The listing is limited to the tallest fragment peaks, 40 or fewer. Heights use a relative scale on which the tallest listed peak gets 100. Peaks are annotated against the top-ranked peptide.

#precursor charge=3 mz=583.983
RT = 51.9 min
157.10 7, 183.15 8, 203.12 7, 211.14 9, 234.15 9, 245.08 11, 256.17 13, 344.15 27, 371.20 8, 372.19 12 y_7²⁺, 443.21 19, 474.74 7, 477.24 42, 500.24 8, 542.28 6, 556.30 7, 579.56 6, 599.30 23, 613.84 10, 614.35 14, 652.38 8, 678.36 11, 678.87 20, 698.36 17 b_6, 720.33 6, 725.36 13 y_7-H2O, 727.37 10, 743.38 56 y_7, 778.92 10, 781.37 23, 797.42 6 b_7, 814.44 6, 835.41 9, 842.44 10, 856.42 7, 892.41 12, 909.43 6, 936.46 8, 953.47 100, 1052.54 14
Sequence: QEQIQAVPIPNSQAAR (confidence 60%)
Precursor neutral mass: 1748.927 Da
Looks chimeric with: VGVVDEVVPEDQIHSK (3+, m/z 583.97): b_2 157.10, y_2 234.15, b_3 256.17, y_3 371.20, b_6 599.30, y_6 727.37, y_7 856.42, y_8 953.47, y_9 1052.54

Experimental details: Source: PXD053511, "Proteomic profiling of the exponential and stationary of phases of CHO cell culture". Biological source: Cricetulus griseus. Recorded for this sample: strain: CHO-K1GS (non-antibody producing); material: cell pellet; medium: CD FortiCHO with 4 mM L-glutamine; treatment: cycloheximide before harvest; dose: 100 µg/ml for 5 min; time: 96 h (exponential phase). Cleavage enzyme: trypsin. These are HCD spectra acquired on Orbitrap Eclipse.